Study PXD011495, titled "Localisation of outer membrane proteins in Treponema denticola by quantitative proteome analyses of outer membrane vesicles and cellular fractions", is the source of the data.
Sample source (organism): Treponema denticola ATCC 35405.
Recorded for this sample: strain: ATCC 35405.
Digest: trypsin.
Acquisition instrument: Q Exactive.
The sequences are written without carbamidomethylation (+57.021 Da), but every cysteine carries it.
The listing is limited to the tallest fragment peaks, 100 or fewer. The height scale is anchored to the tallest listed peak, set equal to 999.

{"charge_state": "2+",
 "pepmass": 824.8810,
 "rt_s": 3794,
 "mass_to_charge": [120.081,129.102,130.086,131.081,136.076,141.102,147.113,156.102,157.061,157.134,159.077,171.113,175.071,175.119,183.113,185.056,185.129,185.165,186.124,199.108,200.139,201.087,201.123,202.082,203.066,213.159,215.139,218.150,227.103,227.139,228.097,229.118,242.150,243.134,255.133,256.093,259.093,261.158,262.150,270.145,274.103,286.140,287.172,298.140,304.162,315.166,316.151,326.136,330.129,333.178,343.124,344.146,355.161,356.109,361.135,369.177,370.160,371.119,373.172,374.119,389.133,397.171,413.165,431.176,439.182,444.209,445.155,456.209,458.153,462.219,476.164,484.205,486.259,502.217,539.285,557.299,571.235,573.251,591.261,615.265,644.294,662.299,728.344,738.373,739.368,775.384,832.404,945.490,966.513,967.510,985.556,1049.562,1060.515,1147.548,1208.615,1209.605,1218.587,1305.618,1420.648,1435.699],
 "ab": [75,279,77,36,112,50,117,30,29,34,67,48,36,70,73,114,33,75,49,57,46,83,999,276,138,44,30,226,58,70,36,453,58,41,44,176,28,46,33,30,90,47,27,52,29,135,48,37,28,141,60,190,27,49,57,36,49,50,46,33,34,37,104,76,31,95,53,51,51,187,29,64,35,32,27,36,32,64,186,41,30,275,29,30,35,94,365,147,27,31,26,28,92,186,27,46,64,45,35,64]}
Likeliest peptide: DLDSASDLGLAEEDAK
Chance of being right: 0.99
Elemental formula: C67H109N17O31
Error: -0.1 ppm
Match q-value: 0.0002
Measured neutral mass: 1647.747 Da
Order not shown by the fragments: D1-L2
What each peak is: 147.113: y1+; 218.150: y2+; 333.178: y3+; 462.219: y4+; 591.261: y5+; 662.299: y6+; 775.384: y7+; 832.404: y8+; 945.490: y9+; 1060.515: y10+; 1147.548: y11+; 1218.587: y12+; 1305.618: y13+; 1420.648: y14+; 229.118: b2+; 344.146: b3+; 431.176: b4+; 502.217: b5+; 129.102: y1-H2O+; 130.086: y1-NH3+; 200.139: y2-H2O+; 315.166: y3-H2O+; 444.209: y4-H2O+; 573.251: y5-H2O+; 644.294: y6-H2O+; 326.136: b3-H2O+; 413.165: b4-H2O+; 484.205: b5-H2O+; 571.235: b6-H2O+; 201.123: a2+; 316.151: a3+; 131.081: int. SA-CO; 157.134: int. LA-CO; 159.077: int. SA; 171.113: int. LG; 175.071: int. DS-CO; 185.056: int. DS-H2O; 185.129: int. LA; 201.087: int. AE; 203.066: int. DS; 242.150: int. GLA; 256.093: int. DSA-H2O; 259.093: int. EE; 274.103: int. DSA; 286.140: int. DLG; 330.129: int. AEE; 356.109: int. EED-H2O; 361.135: int. DSAS; 373.172: int. SDLG; 374.119: int. EED; 445.155: int. AEED